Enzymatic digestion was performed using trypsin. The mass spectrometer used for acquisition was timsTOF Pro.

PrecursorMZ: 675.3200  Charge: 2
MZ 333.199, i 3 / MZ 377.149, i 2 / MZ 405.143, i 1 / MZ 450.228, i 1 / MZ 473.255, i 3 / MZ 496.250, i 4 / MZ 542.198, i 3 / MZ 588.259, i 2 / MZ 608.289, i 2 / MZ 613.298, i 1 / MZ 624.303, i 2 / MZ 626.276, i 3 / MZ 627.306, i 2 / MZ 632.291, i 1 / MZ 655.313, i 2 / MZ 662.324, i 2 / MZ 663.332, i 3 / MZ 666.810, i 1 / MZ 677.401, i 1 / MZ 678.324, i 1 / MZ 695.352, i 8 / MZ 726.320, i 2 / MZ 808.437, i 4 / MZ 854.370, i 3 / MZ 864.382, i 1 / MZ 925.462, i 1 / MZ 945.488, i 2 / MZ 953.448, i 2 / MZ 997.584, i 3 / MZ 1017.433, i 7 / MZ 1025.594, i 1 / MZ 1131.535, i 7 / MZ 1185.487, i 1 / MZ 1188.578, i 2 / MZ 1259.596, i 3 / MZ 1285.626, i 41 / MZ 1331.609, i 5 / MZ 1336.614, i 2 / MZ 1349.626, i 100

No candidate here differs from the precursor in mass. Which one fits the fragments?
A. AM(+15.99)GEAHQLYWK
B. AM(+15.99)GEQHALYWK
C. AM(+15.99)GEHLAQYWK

C; AM(+15.99)GEHLAQYWK.

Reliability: 0.99
Peak assignments: 496.250 (y3) | 624.303 (y4) | 695.352 (y5) | 808.437 (y6) | 945.488 (y7) | 473.255 (y7++) | 1131.535 (y9) | 405.143 (b4) | 542.198 (b5) | 726.320 (b7) | 854.370 (b8) | 1017.433 (b9) | 678.324 (y5-NH3) | 662.324 (b7-CH4SO) | 953.448 (b9-CH4SO) | 1185.487 (b10-H2O) | 377.149 (a4) | 666.810 (prec-NH3++) | 1349.626 (prec)